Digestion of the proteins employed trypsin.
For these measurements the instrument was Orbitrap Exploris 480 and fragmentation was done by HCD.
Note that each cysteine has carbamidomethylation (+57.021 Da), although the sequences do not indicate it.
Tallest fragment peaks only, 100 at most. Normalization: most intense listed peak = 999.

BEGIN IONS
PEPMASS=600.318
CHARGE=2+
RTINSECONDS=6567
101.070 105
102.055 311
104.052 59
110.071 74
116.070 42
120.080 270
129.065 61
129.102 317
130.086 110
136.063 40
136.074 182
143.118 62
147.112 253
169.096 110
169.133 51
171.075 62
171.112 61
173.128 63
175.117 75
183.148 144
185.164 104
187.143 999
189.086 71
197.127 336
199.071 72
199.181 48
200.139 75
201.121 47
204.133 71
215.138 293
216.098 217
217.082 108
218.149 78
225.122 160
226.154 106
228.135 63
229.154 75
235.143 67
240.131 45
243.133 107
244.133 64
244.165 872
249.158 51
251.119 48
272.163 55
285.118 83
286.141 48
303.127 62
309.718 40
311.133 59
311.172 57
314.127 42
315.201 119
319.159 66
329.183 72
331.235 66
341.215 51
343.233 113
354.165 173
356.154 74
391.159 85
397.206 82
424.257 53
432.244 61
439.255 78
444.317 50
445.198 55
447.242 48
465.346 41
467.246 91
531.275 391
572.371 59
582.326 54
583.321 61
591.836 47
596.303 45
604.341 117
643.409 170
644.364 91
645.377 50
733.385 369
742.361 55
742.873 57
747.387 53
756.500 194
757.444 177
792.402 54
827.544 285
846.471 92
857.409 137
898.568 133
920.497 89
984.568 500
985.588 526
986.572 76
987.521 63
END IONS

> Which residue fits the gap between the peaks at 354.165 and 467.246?
Measured gap 113.081 versus residue mass 113.084: a match to leucine or isoleucine (L/I).

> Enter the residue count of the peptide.
Length: 10 residues.

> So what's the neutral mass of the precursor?
Taking the proton mass 1.00728 off the m/z and then multiplying by 2 gives 1198.621 Da.

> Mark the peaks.
147.112: y1, 244.165: y2, 343.233: y3, 604.341: y5, 733.385: y6, 846.471: y7, 225.122: b2, 354.165: b3, 467.246: b4, 857.409: b7, 129.102: y1-H2O, 130.086: y1-NH3, 226.154: y2-H2O, 197.127: a2, 439.255: a4, 391.159: internal ENF, 101.070: imm. Q, 102.055: imm. E, 120.080: imm. F

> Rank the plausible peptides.
[-17.0265]-QLEIENFVPK - 0.99
Probably mixed in: TNSAALAQILAK, 2+, precursor 600.85. Ions: 216.098: b2, 218.149: y2, 303.127: b3, 331.235: y3, 444.317: y4, 572.371: y5, 643.409: y6, 756.500: y7, 898.568: y9